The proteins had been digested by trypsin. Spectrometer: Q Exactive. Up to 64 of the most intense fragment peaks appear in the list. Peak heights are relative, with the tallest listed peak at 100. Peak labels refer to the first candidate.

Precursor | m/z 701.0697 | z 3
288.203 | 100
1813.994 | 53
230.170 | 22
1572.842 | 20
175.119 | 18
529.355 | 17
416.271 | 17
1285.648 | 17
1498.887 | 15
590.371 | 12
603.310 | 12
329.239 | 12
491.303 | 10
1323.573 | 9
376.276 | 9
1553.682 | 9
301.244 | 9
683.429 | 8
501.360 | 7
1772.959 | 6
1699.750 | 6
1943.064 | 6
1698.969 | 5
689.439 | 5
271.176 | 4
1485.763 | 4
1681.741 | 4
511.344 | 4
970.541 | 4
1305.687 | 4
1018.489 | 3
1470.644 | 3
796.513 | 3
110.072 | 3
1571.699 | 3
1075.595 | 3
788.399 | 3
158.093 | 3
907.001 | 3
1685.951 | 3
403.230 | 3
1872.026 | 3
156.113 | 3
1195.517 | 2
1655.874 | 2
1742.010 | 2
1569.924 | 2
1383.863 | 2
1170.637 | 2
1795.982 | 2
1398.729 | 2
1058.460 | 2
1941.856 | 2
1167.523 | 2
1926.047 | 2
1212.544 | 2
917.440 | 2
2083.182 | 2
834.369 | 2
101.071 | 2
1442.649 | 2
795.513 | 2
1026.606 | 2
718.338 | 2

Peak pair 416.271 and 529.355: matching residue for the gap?
Observed 113.084, residue mass 113.084, matched to leucine or isoleucine (L/I).

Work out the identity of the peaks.
175.119 [y1]; 288.203 [y2]; 403.230 [y3]; 603.310 [y5]; 718.338 [y6]; 1075.595 [y7]; 1305.687 [y9]; 1572.842 [y12]; 1772.959 [y14]; 329.239 [b1]; 416.271 [b2]; 529.355 [b3]; 683.429 [b5]; 796.513 [b6]; 1026.606 [b8]; 1383.863 [b9]; 1498.887 [b10]; 1569.924 [b11]; 1698.969 [b12]; 1813.994 [b13]; 158.093 [y1-NH3]; 271.176 [y2-NH3]; 511.344 [b3-H2O]; 1795.982 [b13-H2O]; 301.244 [a1]; 501.360 [a3]; 230.170 [intact tag]

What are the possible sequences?
* [TMT6plex]-VSLPGITEK[TMT6plex]DAEDIR (0.99)

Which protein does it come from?
Pyruvate kinase (pyk, Q99TG5), residues 165 to 179.